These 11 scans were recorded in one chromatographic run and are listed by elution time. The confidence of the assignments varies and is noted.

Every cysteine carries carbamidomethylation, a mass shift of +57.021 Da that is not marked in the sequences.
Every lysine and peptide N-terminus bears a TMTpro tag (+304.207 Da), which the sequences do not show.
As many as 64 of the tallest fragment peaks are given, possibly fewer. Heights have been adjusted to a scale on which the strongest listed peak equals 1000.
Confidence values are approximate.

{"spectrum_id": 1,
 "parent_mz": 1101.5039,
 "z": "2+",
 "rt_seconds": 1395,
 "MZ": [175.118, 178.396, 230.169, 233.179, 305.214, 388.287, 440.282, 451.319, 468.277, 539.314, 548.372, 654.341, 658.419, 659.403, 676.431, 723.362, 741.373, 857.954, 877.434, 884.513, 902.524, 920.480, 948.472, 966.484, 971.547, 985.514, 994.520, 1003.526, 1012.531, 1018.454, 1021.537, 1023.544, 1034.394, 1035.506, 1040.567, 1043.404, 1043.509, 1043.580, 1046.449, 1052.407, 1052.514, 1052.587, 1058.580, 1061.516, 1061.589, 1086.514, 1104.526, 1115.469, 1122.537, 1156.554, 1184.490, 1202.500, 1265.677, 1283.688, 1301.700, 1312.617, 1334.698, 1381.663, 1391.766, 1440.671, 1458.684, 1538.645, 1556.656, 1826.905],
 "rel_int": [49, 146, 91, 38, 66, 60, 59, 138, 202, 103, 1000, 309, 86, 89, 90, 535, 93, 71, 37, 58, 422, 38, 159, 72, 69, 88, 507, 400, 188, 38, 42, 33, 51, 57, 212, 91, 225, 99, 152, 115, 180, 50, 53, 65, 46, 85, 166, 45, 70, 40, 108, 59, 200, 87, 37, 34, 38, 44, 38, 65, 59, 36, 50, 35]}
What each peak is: intact tag at 305.214; a(1) at 440.282; y(1) at 451.319; b(1) at 468.277; b(2) at 539.314; y(2) at 548.372; b(3) at 654.341; y(3)-H2O at 658.419; y(3)-NH3 at 659.403; y(3) at 676.431; b(4)-H3PO4 at 723.362; b(6)-H3PO4 at 877.434; y(5)-H2O at 884.513; y(5) at 902.524; b(7)-H3PO4 at 948.472; y(6)-H3PO4 at 971.547; a(7) at 1018.454; b(8)-H3PO4 at 1035.506; b(7) at 1046.449; precursor-H3PO4++ at 1052.514; y(7)-H3PO4 at 1058.580; b(8)-H2O at 1115.469; y(7) at 1156.554; b(9)-H3PO4 at 1202.500; y(10)-H3PO4 at 1283.688; y(10) at 1381.663; b(12)-H3PO4 at 1556.656
Peptide: YADS[+79.9663]PGASS[+79.9663]PEQPK (confidence 0.99)
PTMs: phosphorylation on S4 and phosphorylation on S9; Formula: C77[13C]14H144N18[15N]4O36P2; Matched intensity: 52%; Protein: ETS-related transcription factor Elf-1 (ELF1, P32519)

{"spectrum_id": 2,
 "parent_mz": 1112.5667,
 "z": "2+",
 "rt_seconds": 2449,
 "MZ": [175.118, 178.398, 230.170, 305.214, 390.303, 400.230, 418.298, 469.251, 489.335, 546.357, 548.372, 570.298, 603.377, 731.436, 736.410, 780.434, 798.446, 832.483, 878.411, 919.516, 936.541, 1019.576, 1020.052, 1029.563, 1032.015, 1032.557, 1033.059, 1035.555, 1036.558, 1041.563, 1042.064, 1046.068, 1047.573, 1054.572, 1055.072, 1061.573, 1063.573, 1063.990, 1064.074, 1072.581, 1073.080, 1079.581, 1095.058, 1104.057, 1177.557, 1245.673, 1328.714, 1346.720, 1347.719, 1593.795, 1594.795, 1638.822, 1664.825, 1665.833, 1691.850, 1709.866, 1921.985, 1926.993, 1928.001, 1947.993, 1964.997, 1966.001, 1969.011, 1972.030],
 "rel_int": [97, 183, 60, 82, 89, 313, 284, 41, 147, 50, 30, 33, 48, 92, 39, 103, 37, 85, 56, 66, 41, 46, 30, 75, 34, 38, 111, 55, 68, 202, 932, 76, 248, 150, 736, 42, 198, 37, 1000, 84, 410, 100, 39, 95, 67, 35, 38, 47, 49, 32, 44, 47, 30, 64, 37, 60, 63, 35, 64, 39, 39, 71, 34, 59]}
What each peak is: y(1) at 175.118; intact tag at 305.214; a(1) at 390.303; y(3) at 400.230; b(1) at 418.298; y(4)-H3PO4 at 469.251; b(2) at 489.335; b(3) at 546.357; y(5)-H3PO4 at 570.298; b(4) at 603.377; b(5) at 731.436; y(7)-H3PO4 at 780.434; b(6) at 832.483; y(7) at 878.411; b(7) at 919.516; a(8) at 1019.576; b(8)-H2O at 1029.563; b(8) at 1047.573; precursor-H3PO4++ at 1063.573; y(10)-H3PO4 at 1079.581; precursor-NH3++ at 1104.057; y(10) at 1177.557; b(10) at 1245.673; b(11)-H2O at 1328.714; b(11) at 1346.720; b(11) isotope at 1347.719
Peptide: LAGGQTSQPTTPLTS[+79.9663]PQR (confidence 0.98)
PTMs: phosphorylation on S15; Formula: C85[13C]7H156N25[15N]2O34P; Matched intensity: 33%; Protein: Ubiquitin conjugation factor E4 B (UBE4B, O95155)

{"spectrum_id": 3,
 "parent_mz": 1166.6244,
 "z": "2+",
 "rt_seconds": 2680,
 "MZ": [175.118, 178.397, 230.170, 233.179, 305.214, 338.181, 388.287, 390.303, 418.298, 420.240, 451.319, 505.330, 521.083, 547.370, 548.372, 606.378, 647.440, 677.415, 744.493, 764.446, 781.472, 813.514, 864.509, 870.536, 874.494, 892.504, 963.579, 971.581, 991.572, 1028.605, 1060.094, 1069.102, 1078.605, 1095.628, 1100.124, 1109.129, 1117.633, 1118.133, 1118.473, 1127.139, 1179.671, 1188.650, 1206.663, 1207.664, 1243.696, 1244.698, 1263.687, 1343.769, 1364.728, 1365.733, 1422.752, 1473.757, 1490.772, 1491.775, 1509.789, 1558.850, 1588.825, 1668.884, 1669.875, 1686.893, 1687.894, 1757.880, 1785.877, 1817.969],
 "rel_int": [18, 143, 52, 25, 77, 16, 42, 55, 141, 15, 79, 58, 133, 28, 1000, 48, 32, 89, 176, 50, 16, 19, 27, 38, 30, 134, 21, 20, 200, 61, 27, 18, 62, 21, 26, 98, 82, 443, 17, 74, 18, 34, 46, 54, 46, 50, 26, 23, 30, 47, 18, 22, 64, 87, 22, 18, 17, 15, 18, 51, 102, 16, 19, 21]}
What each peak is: intact tag at 305.214; a(1) at 390.303; b(1) at 418.298; y(1) at 451.319; b(2) at 505.330; y(2) at 548.372; b(3) at 606.378; y(3) at 647.440; b(4) at 677.415; y(4) at 744.493; b(5) at 764.446; y(5)-H3PO4 at 813.514; a(6) at 864.509; y(6)-H3PO4 at 870.536; b(6)-H2O at 874.494; b(6) at 892.504; a(7) at 963.579; y(7)-H3PO4 at 971.581; b(7) at 991.572; y(8)-H3PO4 at 1028.605; b(8) at 1078.605; precursor-H3PO4++ at 1117.633; b(9)-H2O at 1188.650; b(9) at 1206.663; b(9) isotope at 1207.664; y(10)-H3PO4 at 1243.696; y(10)-H3PO4 isotope at 1244.698; b(10) at 1263.687; b(11) at 1364.728; b(11) isotope at 1365.733; b(13)-H3PO4 at 1490.772; b(13)-H3PO4 isotope at 1491.775; b(15)-H3PO4 at 1686.893; b(15)-H3PO4 isotope at 1687.894
Peptide: ISTASQVSQGTGS[+79.9663]PVPK (confidence 0.99)
PTMs: phosphorylation on S13; Formula: C85[13C]14H169N22[15N]4O35P; Matched intensity: 69%; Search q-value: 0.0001; Protein: YEATS domain-containing protein 2 (YEATS2, Q9ULM3)

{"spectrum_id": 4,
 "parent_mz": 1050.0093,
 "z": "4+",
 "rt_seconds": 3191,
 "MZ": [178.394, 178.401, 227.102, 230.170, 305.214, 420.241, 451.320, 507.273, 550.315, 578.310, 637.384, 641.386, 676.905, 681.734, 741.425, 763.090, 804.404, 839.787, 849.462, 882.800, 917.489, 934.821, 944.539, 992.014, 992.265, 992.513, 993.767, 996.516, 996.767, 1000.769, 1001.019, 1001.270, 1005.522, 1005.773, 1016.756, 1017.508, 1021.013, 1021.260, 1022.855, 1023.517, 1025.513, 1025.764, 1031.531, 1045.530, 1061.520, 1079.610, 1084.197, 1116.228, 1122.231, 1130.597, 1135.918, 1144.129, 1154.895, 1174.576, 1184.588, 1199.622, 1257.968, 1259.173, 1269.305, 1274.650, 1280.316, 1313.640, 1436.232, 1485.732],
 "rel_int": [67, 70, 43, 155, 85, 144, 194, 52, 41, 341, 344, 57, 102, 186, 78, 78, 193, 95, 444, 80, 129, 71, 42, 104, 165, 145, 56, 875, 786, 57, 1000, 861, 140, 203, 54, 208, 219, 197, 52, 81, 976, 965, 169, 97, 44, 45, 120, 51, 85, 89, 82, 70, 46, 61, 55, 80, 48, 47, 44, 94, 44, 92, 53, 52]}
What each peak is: intact tag at 305.214; b(1) at 420.241; y(1) at 451.320; b(2) at 507.273; a(3) at 550.315; b(3) at 578.310; y(3) at 637.384; y(6)++ at 641.386; y(7)++ at 676.905; y(10)+++ at 681.734; y(8)++ at 741.425; y(12)+++ at 763.090; b(5) at 804.404; y(14)+++ at 839.787; y(5) at 849.462; y(15)+++ at 882.800; b(6) at 917.489; precursor-H3PO4++++ at 1025.513; precursor-H3PO4++++ isotope at 1025.764; b(7) at 1031.531; y(11)++ at 1079.610; b(8) at 1130.597; y(12)++ at 1144.129; b(9)-H3PO4 at 1199.622; y(14)++ at 1259.173
Peptide: DSAPELNVS[+79.9663]S[+79.9663]SETEEDKEEAKPDGEK (confidence 0.35); else DSAPELNVS[+79.9663]SS[+79.9663]ETEEDKEEAKPDGEK (confidence 0.35); else DSAPELNVSS[+79.9663]S[+79.9663]ETEEDKEEAKPDGEK (confidence 0.15)
Same sequence; the site is what is uncertain.
Protein: Ubiquitin carboxyl-terminal hydrolase 48 (USP48, Q86UV5)

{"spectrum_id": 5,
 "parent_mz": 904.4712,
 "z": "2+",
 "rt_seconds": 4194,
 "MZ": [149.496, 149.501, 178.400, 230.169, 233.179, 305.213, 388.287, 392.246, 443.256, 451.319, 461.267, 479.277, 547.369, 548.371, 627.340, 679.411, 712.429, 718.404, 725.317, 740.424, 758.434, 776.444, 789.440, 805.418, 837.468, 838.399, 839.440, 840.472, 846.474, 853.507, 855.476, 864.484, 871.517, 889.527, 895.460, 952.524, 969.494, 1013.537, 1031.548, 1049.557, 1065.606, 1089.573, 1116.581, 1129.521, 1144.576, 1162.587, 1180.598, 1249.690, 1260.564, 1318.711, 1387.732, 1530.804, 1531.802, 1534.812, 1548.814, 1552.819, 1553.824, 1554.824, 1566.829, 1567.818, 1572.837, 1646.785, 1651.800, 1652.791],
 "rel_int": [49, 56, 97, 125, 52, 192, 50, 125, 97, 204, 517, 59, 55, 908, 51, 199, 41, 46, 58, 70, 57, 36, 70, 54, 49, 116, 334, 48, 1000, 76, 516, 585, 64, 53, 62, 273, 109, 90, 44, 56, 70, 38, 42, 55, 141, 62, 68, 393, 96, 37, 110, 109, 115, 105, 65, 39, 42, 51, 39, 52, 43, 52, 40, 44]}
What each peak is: intact tag at 305.213; b(1) at 392.246; y(1) at 451.319; b(2)-H3PO4 at 461.267; y(2) at 548.371; y(3) at 679.411; b(4)-H2O at 725.317; b(5)-H3PO4 at 758.434; b(5)-H2O at 838.399; y(4) at 839.440; precursor-H3PO4++ at 855.476; b(6)-H3PO4 at 871.517; precursor-H2O++ at 895.460; y(5) at 952.524; b(6) at 969.494; b(7)-H3PO4 at 1031.548; y(6) at 1065.606; b(7) at 1129.521; b(8)-H3PO4 at 1162.587; y(8) at 1249.690; b(8) at 1260.564; y(9)-H3PO4 at 1318.711
Peptide: SS[+79.9663]PSIICMPK (confidence 0.98)
PTMs: phosphorylation on S2; Formula: C63[13C]14H133N14[15N]4O24PS2; Matched intensity: 52%; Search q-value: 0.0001; Protein: CCR4-NOT transcription complex subunit 2 (CNOT2, Q9NZN8)

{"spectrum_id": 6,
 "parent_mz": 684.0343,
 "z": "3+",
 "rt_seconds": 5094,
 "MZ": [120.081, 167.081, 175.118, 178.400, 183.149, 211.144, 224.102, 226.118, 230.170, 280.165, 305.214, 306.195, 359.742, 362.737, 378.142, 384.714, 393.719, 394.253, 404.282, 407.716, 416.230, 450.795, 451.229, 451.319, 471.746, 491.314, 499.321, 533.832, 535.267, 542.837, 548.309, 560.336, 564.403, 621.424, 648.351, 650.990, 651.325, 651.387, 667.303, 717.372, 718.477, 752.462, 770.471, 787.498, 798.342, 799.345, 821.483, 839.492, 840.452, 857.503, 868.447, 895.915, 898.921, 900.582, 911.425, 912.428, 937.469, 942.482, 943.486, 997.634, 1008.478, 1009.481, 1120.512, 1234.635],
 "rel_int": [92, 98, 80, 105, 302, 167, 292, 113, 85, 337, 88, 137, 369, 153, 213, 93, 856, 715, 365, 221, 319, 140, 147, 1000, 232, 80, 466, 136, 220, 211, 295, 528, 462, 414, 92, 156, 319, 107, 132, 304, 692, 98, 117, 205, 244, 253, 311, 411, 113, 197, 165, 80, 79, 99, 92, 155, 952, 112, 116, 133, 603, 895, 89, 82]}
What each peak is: int PL-CO at 183.149; int PL at 211.144; intact tag at 305.214; y(4)++ at 359.742; int S[+79.9663]PL at 378.142; y(5)-H3PO4++ at 394.253; b(1) at 404.282; y(6)-H3PO4++ at 450.795; y(1) at 451.319; b(2) at 491.314; y(7)-H3PO4++ at 499.321; y(8)-H3PO4++ at 542.837; y(7)++ at 548.309; b(3)-H3PO4 at 560.336; y(2) at 564.403; y(3) at 621.424; y(4) at 718.477; b(5)-H3PO4 at 770.471; y(5)-H3PO4 at 787.498; a(5) at 840.452; b(6)-H3PO4 at 857.503; b(5) at 868.447; y(6)-H3PO4 at 900.582; b(6)-H2O at 937.469; y(7)-H3PO4 at 997.634; b(9)-H3PO4 at 1234.635
Peptide: VSS[+79.9663]PLSPLS[+79.9663]PGIK (confidence 0.99)
PTMs: phosphorylation on S3 and phosphorylation on S9; Formula: C74[13C]14H152N16[15N]4O30P2; Matched intensity: 51%; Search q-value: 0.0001; Protein: CTTNBP2 N-terminal-like protein (CTTNBP2NL, Q9P2B4)

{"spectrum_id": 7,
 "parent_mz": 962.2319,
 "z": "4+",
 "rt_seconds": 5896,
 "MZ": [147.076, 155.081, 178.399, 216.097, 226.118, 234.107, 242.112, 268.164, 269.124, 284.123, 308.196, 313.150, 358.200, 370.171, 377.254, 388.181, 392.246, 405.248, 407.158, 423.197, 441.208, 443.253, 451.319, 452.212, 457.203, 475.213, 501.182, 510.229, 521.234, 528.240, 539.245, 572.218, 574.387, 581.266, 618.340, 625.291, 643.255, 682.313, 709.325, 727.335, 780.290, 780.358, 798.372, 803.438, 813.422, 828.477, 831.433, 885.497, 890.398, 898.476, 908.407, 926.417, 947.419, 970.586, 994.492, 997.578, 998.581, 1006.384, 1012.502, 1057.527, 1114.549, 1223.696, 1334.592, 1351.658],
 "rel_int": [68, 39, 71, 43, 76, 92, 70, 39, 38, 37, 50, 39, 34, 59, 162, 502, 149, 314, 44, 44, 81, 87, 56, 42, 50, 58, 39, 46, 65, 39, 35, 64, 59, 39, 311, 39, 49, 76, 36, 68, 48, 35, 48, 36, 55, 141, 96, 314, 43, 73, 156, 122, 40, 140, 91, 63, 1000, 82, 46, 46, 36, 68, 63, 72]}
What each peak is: y(1) at 147.076; int GP at 155.081; y(2)-H2O at 216.097; int PQ at 226.118; y(2) at 234.107; int PGS at 242.112; int PLG at 268.164; int PNG at 269.124; int PEG at 284.123; int PPI at 308.196; int PQS at 313.150; y(4)-H2O at 370.171; y(4) at 388.181; b(1) at 392.246; int PPPI at 405.248; int PQSQ at 441.208; int PEGPA at 452.212; y(5)-H3PO4 at 457.203; y(6)-H3PO4 at 528.240; b(3) at 618.340; y(7)-H3PO4 at 625.291; y(8)-H3PO4 at 682.313; y(8) at 780.290; b(5) at 828.477; b(6) at 885.497; y(10)-H3PO4 at 908.407; a(7) at 970.586; b(7) at 998.581; y(10) at 1006.384; b(9) at 1223.696; y(15)-H3PO4 at 1334.592
Peptide: SPEPLGLPQSQSAQALTPPPIPNGSAPEGPAS[+79.9663]PGSQ (confidence 0.90)
PTMs: phosphorylation on S32; Formula: C158[13C]7H263N42[15N]2O59P; Matched intensity: 69%; Protein: Serine/threonine-protein phosphatase 6 regulatory subunit 1 (PPP6R1, Q9UPN7)

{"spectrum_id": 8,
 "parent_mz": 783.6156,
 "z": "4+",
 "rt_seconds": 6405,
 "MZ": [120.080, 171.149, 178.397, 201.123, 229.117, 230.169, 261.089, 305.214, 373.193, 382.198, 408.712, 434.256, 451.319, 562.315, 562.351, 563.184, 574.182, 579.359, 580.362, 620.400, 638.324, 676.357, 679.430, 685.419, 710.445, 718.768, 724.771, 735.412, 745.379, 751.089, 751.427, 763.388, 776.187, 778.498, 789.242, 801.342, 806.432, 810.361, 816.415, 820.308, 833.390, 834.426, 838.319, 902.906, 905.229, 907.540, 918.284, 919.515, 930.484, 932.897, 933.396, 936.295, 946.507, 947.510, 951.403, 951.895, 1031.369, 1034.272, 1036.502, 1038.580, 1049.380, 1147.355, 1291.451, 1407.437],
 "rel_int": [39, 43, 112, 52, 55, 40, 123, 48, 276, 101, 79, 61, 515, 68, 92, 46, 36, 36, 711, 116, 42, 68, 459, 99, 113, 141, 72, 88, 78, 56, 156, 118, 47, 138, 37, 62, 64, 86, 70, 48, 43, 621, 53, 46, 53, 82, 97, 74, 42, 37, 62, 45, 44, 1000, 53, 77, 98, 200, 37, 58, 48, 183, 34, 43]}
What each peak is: int EV-CO at 201.123; int EV at 229.117; int ME at 261.089; intact tag at 305.214; b(1) at 434.256; y(1) at 451.319; b(2) at 562.315; y(2)-H2O at 562.351; y(2) at 580.362; b(3) at 676.357; y(3) at 679.430; b(4)-H2O at 745.379; b(4) at 763.388; int PTS[+79.9663]S[+79.9663]QD at 776.187; y(4) at 778.498; a(5) at 806.432; b(5)-H2O at 816.415; b(5) at 834.426; y(5) at 907.540; a(6) at 919.515; b(6)-NH3 at 930.484; b(6) at 947.510; y(6) at 1038.580
Peptide: EQNSALPTS[+79.9663]S[+79.9663]QDEELMEVVEK (confidence 0.50); else EQNSALPT[+79.9663]S[+79.9663]SQDEELMEVVEK (confidence 0.25); else EQNSALPT[+79.9663]SS[+79.9663]QDEELMEVVEK (confidence 0.25)
Same sequence; the site is what is uncertain.
Protein: Serine/arginine repetitive matrix protein 2 (SRRM2, Q9UQ35)

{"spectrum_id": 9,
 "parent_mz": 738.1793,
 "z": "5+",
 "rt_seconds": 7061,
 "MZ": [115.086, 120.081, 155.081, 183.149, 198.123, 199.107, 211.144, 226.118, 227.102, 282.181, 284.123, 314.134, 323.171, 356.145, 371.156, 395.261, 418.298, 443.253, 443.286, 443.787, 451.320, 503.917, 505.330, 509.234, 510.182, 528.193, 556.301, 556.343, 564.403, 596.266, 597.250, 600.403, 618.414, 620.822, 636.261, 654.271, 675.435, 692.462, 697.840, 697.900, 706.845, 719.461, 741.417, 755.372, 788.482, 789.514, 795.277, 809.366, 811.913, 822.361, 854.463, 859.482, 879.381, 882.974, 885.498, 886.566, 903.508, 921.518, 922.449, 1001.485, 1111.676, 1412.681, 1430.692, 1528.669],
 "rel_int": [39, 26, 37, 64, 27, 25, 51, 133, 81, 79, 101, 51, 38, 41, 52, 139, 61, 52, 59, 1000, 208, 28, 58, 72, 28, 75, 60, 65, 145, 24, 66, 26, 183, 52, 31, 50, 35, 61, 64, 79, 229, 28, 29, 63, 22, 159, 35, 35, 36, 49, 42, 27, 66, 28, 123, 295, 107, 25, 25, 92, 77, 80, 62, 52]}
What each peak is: int GP at 155.081; int PL-CO at 183.149; int PQ-CO at 198.123; int PE-CO at 199.107; int PL at 211.144; int PQ at 226.118; int PE at 227.102; int PLA at 282.181; int GPE at 284.123; int PES at 314.134; int PQP at 323.171; int PEE at 356.145; int GPES at 371.156; y(4)++ at 395.261; b(1) at 418.298; y(5)++ at 443.787; y(1) at 451.320; b(2) at 505.330; int PGEPQ at 509.234; int PEEGD at 528.193; y(7)++ at 556.343; y(2) at 564.403; int PESPGE at 597.250; b(3)-H2O at 600.403; b(3) at 618.414; y(3)-NH3 at 675.435; y(3) at 692.462; y(10)++ at 697.900; b(4) at 719.461; y(11)++ at 741.417; b(5)-H3PO4 at 788.482; y(4) at 789.514; y(13)++ at 854.463; y(14)++ at 882.974; y(5) at 886.566; b(6)-H3PO4 at 903.508; b(6) at 1001.485; y(7) at 1111.676; b(11)-H3PO4 at 1430.692; b(11) at 1528.669
Peptide: LSLTS[+79.9663]DPEEGDPLALGPESPGEPQPPQLK (confidence 0.95)
PTMs: phosphorylation on S5; Formula: C147[13C]14H259N34[15N]4O57P; Matched intensity: 76%; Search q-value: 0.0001; Protein: FK506-binding protein 15 (FKBP15, Q5T1M5)

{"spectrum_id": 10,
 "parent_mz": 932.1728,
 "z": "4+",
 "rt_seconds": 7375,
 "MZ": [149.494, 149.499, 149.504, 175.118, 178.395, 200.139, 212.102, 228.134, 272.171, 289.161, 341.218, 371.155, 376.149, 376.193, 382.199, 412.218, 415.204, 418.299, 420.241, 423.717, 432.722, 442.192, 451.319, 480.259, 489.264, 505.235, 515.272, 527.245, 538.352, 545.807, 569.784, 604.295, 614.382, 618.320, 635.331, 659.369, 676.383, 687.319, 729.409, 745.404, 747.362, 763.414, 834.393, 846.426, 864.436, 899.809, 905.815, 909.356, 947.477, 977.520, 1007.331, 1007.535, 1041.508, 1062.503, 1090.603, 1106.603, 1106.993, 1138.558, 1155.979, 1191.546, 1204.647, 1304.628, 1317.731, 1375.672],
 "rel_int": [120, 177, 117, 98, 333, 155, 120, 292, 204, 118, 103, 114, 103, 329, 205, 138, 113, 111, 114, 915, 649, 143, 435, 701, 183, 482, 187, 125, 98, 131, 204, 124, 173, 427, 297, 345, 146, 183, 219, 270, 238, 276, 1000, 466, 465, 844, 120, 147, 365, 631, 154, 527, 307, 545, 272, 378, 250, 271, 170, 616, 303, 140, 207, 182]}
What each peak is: y(1) at 175.118; int IN-CO at 200.139; int IN at 228.134; y(2) at 289.161; int LIN at 341.218; y(3) at 376.193; b(1) at 420.241; b(2)-H2O at 489.264; y(4) at 505.235; y(5) at 618.320; b(3) at 635.331; y(6) at 747.362; y(7) at 834.393; b(5)-H2O at 846.426; b(5) at 864.436; y(8) at 947.477; b(6) at 977.520; y(9) at 1062.503; b(7) at 1090.603; y(20)-H3PO4++ at 1155.979; y(10) at 1191.546; b(8) at 1204.647; y(11) at 1304.628; b(9) at 1317.731
Peptide: DSQQTLINIPS[+79.9663]LNDS[+79.9663]DSEIEDISEIESNR (confidence 0.35); else DSQQTLINIPSLNDS[+79.9663]DS[+79.9663]EIEDISEIESNR (confidence 0.30); else DSQQTLINIPS[+79.9663]LNDSDS[+79.9663]EIEDISEIESNR (confidence 0.30)
Same sequence; the site is what is uncertain.
Protein: Tight junction protein 2 (TJP2, Q9UDY2)

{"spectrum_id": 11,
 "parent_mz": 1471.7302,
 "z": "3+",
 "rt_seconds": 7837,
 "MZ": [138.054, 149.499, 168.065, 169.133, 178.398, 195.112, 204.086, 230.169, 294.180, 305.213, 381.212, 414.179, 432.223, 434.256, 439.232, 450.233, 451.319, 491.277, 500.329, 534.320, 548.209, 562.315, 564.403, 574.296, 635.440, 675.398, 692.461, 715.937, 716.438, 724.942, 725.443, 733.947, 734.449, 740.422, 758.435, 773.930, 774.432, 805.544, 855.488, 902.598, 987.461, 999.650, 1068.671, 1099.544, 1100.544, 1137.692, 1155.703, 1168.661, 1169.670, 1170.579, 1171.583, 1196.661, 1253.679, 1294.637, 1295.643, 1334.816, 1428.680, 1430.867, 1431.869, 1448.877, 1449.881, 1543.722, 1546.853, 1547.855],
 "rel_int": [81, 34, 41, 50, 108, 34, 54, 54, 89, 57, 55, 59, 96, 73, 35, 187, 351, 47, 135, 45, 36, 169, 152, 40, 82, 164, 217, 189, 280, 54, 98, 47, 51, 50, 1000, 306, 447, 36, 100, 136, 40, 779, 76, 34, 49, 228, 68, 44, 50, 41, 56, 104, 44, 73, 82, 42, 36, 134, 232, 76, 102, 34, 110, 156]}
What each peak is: int PP at 195.112; int PPV at 294.180; intact tag at 305.213; int PPVS at 381.212; int PGMQ at 414.179; b(1) at 434.256; int PPPF at 439.232; y(1) at 451.319; b(2) at 491.277; y(7)++ at 500.329; a(3) at 534.320; int PPVSS[+79.9663] at 548.209; b(3) at 562.315; y(2) at 564.403; y(3) at 635.440; b(4) at 675.398; y(4) at 692.461; y(12)-H3PO4++ at 724.942; b(5)-H3PO4 at 758.435; y(12)++ at 773.930; y(12)++ isotope at 774.432; y(5) at 805.544; b(6)-H3PO4 at 855.488; y(6) at 902.598; y(7) at 999.650; y(8)-H3PO4 at 1068.671; y(9)-H3PO4 at 1155.703; b(9)-H3PO4 at 1196.661; y(9) at 1253.679; b(9) at 1294.637; b(9) isotope at 1295.643; y(12)-H3PO4 at 1448.877; y(12)-H3PO4 isotope at 1449.881; y(12) at 1546.853; y(12) isotope at 1547.855
Peptide: EGALT[+79.9663]PPPFPSSFELAQENGPGMQPPVSS[+79.9663]PPLGALK (confidence 0.85); else something unlisted (confidence 0.15)
PTMs: phosphorylation on T5 and phosphorylation on S29; Formula: C181[13C]14H306N42[15N]4O63P2S; Matched intensity: 69%; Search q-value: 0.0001; Protein: Zinc finger protein 687 (ZNF687, Q8N1G0)

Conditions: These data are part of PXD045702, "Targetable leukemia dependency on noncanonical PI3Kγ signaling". Sample organism: Homo sapiens. Recorded for this sample: extract: phosphopeptide enrichment (Fe-NTA). Proteins were cut into peptides with trypsin. The peptide ions were fragmented by HCD; the mass spectrometer was Orbitrap Fusion Lumos.